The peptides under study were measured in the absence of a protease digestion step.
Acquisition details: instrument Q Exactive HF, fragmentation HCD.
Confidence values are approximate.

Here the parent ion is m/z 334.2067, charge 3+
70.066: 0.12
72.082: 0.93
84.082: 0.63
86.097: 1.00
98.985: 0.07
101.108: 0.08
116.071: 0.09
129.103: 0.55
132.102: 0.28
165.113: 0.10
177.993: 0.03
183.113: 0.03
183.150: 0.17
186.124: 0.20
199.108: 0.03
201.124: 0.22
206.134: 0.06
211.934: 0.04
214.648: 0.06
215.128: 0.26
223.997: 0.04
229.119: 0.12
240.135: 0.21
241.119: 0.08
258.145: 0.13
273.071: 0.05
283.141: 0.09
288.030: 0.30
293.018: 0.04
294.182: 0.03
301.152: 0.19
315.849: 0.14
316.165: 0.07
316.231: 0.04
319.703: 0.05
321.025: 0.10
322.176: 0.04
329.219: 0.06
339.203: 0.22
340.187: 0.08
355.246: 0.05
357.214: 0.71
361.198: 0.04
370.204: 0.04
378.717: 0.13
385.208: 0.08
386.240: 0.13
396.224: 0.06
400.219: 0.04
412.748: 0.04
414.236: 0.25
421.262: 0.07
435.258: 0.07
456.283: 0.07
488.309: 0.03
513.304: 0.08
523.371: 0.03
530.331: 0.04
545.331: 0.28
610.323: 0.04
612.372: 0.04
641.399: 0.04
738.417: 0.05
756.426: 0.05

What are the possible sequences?
KEVVGKDLL, probability 0.99

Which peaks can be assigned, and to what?
V immonium at 72.082 | K-NH3 immonium at 84.082 | L/I immonium at 86.097 | a1 at 101.108 | y1 at 132.102 | int. GK at 186.124 | int. EV-CO at 201.124 | int. EV at 229.119 | b2-H2O at 240.135 | b2-NH3 at 241.119 | b2 at 258.145 | int. GKD at 301.152 | a3 at 329.219 | b3-H2O at 339.203 | b3-NH3 at 340.187 | b3 at 357.214 | b7-NH3^2+ at 370.204 | b7^2+ at 378.717 | int. EVVG at 385.208 | int. VGKD at 400.219 | int. GKDL at 414.236 | b8^2+ at 435.258 | b4 at 456.283 | y4 at 488.309 | b5 at 513.304 | y5 at 545.331 | b6 at 641.399 | b7-H2O at 738.417 | b7 at 756.426